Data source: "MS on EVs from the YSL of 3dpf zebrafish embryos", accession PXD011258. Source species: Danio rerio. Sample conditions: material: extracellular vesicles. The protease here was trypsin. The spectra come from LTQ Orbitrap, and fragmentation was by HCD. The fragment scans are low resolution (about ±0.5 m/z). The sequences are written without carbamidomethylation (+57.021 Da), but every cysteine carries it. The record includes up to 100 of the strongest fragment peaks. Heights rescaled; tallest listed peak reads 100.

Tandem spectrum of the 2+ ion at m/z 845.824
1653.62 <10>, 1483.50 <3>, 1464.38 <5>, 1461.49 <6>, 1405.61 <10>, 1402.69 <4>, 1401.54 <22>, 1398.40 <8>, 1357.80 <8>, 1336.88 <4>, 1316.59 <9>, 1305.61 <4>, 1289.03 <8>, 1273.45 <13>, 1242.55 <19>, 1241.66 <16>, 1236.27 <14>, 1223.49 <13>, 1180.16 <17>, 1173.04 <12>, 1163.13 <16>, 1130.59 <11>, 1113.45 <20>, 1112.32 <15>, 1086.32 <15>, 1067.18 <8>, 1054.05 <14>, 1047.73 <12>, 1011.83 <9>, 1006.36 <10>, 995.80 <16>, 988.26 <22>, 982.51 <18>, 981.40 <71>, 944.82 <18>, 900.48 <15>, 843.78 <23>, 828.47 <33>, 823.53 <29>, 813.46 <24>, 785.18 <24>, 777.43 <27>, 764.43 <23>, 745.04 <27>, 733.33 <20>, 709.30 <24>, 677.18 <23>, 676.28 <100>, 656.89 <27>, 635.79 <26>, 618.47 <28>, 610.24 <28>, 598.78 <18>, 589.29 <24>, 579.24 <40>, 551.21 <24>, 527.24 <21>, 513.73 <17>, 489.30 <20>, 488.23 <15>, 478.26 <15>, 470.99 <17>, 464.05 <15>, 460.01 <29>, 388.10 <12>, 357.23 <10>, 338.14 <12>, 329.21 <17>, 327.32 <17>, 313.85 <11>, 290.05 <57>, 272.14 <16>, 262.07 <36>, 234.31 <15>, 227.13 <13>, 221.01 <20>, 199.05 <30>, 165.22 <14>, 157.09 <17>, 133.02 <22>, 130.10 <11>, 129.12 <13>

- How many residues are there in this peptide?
  The peptide has 14 residues.

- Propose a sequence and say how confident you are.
  CECEMGFTPTEDSK
Reliability: 99%

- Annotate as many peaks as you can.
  {"478.26": "y(4)", "579.24": "y(5)", "676.28": "y(6)", "777.43": "y(7)", "981.40": "y(9)", "1241.66": "y(11)", "1401.54": "y(12)", "290.05": "b(2)", "1112.32": "b(9)", "129.12": "y(1)-H2O", "1223.49": "y(11)-H2O", "272.14": "b(2)-H2O", "133.02": "a(1)", "262.07": "a(2)", "551.21": "a(4)", "677.18": "y(6) iso1", "982.51": "y(9) iso1", "1402.69": "y(12) iso1"}